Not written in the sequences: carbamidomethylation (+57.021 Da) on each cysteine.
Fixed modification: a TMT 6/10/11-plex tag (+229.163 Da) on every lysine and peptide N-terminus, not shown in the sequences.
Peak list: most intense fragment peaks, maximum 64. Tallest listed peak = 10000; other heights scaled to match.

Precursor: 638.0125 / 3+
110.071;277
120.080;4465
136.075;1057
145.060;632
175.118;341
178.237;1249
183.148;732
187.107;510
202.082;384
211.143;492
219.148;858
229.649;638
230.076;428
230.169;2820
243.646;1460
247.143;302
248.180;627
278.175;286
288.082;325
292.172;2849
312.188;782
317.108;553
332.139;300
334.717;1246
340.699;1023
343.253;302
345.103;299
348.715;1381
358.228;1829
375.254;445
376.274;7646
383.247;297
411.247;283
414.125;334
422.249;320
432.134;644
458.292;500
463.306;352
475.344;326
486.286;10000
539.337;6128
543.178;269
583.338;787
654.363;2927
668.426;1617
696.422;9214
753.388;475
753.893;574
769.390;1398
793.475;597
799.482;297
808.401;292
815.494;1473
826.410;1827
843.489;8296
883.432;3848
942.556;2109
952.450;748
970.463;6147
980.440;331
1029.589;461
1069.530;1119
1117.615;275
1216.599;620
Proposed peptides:
1. QQPLFVSGGDDYK - very high
Modified residues: only the fixed ones
Mass error: +0.7 ppm
Intensity explained: 82%
Bond coverage: 12 of 12
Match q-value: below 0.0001
Protein: Coatomer subunit alpha (COPA, A0ABI7WVH3)
Position in protein: 62-74
Taxon: Felis catus
Observed mass: 1911.016 Da
Annotated peaks:
120.080 imm F
136.075 imm Y
145.060 internal-SG
183.148 internal-PL-CO
187.107 internal-VS
202.082 internal-SGG
211.143 internal-PL
219.148 internal-FV-CO
230.076 internal-GGD
230.169 intact tag
247.143 internal-FV
288.082 internal-GDD
317.108 internal-SGGD
345.103 internal-GGDD
358.228 b1
376.274 y1
458.292 a2
486.286 b2
539.337 y2
583.338 b3
654.363 y3
668.426 a4
696.422 b4
769.390 y4
808.401 y5-H2O
815.494 a5
826.410 y5
843.489 b5
883.432 y6
942.556 b6
952.450 y7-H2O
970.463 y7
1029.589 b7
1069.530 y8
1216.599 y9

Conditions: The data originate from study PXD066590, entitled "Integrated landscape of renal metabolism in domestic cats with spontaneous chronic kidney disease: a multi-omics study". The sample was taken from Felis catus. Experimental condition: material: kidney cortex. Digestion: trypsin. Analysis was carried out on Orbitrap Fusion Lumos.